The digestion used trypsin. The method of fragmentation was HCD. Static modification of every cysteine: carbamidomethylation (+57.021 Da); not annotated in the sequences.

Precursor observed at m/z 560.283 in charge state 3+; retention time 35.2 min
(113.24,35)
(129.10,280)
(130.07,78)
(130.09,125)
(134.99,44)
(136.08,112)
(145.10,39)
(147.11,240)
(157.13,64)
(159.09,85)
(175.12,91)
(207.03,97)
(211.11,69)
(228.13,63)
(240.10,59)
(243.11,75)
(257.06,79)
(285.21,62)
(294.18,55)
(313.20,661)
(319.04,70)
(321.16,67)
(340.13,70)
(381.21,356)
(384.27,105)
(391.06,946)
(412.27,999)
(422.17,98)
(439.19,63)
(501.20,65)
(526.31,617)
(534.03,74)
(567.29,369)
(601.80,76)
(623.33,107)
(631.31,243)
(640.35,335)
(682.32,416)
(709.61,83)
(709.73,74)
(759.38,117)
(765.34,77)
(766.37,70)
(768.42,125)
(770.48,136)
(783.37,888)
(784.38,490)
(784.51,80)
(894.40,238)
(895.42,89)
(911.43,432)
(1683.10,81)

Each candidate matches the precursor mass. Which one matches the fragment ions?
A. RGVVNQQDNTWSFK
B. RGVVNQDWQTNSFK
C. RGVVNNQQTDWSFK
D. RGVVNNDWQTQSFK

RGVVNNQQTDWSFK, choice C.

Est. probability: 99%
Labelled peaks: y1-H2O = 129.10, y1-NH3 = 130.09, y1 = 147.11, Imm-W = 159.09, internal-NQ = 243.11, a3 = 285.21, y2 = 294.18, b3 = 313.20, y3 = 381.21, a4 = 384.27, b4 = 412.27, b5 = 526.31, y4 = 567.29, b6-NH3 = 623.33, b6 = 640.35, y5 = 682.32, b7 = 768.42, y6 = 783.37, y7-NH3 = 894.40, y7 = 911.43